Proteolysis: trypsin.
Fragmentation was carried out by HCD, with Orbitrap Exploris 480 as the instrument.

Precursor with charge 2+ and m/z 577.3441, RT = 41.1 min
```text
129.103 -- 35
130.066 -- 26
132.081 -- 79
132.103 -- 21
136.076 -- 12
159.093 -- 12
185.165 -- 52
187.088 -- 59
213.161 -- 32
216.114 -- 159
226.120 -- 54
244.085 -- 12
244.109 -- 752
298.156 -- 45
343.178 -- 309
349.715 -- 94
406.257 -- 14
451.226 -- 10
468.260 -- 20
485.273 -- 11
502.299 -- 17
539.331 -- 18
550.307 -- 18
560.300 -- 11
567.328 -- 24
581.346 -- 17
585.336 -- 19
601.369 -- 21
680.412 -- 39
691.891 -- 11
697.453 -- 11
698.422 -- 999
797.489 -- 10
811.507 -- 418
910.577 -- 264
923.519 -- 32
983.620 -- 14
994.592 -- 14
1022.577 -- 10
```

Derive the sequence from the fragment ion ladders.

With m/z 577.3441 and charge 2+, the precursor has a neutral mass of 1152.674 Da.

Stepping through the y ions from the C-terminus, beginning from water plus a proton (19.018):
y1 132.103: +113.085 = L/I
y(n) 502.299: +370.196 = a gap that this step does not resolve
y(n) 601.369: +99.070 = V
y(n) 698.422: +97.053 = P
y(n) 811.507: +113.085 = L/I
y(n) 910.577: +99.070 = V
MH+ - last y ion: 243.10 = a gap that may be D + K, or D + Q, or E + N, or G + W (this step gives no order)

b fragments, read from the N-terminus, starting with one proton (1.007):
b2 244.109: +243.102 = a gap that may be D + Q, or E + N, or G + W (this step gives no order)
b3 343.178: +99.069 = V
b(n) 923.519: +580.341 = a gap that this step does not resolve
b(n) 1022.577: +99.058 = V
Subtract the last b ion from the whole peptide (MH+, less water): 113.09 = L/I

From b 923.519, y 502.299 and the neutral mass: 271.13 = a gap that may be D + R (this step gives no order)

Reading, N- to C-terminus: [243.102]VLPV[271.13]VL (unresolved stretches are given as masses). Read L as L or I.

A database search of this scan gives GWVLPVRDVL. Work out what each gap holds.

GW accounts for the 243.102 gap (calc. 243.101).
RD accounts for the 271.13 gap (calc. 271.128).
Peptide mass: 1152.666 Da (calculated).

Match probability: 0.99
Ions assigned: y6 (698.422) | b2 (244.109) | y7 (811.507) | b3 (343.178) | y8 (910.577) | a2 (216.114) | y6^2+ (349.715) | y6-H2O (680.412) | y2-H2O (213.161) | b8 (923.519) | int(PVRDV) (567.328) | y1 (132.103) | y5 (601.369) | int(PVRD) (468.260) | y4 (502.299) | y7^2+ (406.257) | a9 (994.592) | imm. W (159.093) | y4-NH3 (485.273) | b9 (1022.577)